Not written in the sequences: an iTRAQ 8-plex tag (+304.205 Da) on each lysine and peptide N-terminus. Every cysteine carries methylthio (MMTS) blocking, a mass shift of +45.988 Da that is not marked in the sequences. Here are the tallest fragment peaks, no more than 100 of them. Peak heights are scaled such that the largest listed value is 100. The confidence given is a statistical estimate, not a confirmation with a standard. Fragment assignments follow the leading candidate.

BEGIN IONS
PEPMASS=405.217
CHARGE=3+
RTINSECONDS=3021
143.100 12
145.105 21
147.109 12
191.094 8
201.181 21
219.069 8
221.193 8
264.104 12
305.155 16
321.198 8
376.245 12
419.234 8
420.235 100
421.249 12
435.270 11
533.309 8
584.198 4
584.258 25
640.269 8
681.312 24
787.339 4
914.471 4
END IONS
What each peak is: y(3) +IFR at 435.27, y(4) +C at 584.26, y(5) +P at 681.31, b(1) +D at 420.24, y(2)-NH3 at 305.16
Candidate sequences:
1) DIPCIFR | strong
Theoretical neutral mass: 1212.6302 Da
Explained intensity: 50%
Cleavages seen: 4 of 6
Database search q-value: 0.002
Precursor neutral mass: 1212.629 Da
Order not fixed by the main ion series: I5-R7

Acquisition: The specimen is from Homo sapiens. Experimental condition: strain: Calu-3; material: cells. The proteins underwent trypsin digestion. The spectra were recorded on TripleTOF 5600.